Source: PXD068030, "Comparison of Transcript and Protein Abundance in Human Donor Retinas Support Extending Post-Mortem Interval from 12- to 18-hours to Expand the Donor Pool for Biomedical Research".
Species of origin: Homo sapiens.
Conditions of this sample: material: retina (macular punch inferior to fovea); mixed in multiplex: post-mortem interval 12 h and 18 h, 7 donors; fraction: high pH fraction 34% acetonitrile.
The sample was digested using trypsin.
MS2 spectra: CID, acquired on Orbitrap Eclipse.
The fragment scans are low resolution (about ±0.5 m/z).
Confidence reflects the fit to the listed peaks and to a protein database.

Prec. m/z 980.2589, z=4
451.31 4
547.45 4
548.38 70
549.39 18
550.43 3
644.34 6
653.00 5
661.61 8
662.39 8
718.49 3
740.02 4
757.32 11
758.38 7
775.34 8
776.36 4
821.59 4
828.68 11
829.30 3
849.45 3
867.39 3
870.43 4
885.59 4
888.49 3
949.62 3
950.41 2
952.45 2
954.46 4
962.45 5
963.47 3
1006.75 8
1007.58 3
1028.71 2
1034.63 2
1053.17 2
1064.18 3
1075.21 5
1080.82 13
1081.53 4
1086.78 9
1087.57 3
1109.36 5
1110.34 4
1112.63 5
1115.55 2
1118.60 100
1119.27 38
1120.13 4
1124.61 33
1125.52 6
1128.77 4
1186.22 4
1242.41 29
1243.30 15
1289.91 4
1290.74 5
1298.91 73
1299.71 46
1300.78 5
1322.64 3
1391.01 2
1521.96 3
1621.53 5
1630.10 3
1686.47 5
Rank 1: [+304.2071]-VFVHGDDLSGFYQEIDENILPSDFGGTLPK[+304.2071] [0.99]
Modifications: a TMTpro tag on the N-terminus and a TMTpro tag on K30
Precursor mass error: +1.1 ppm
Share of listed intensity explained: 36%
Backbone bonds with an ion: 12 of 29
Organism: Homo sapiens
Order not fixed by the main ion series: V1-F11, E14-D16, P21-F24, G25-T27
Peak labels: 451.31 -> y1+ | 548.38 -> y2+ | 661.61 -> y3+ | 718.49 -> y11++ | 775.34 -> y12++ | 1075.21 -> y17++ | 740.02 -> b11++ | 821.59 -> b12++ | 885.59 -> b13++ | 1064.18 -> b16++ | 1128.77 -> b17++ | 1242.41 -> b19++ | 1298.91 -> b20++ | 1521.96 -> b24++ | 549.39 -> y2+ M+1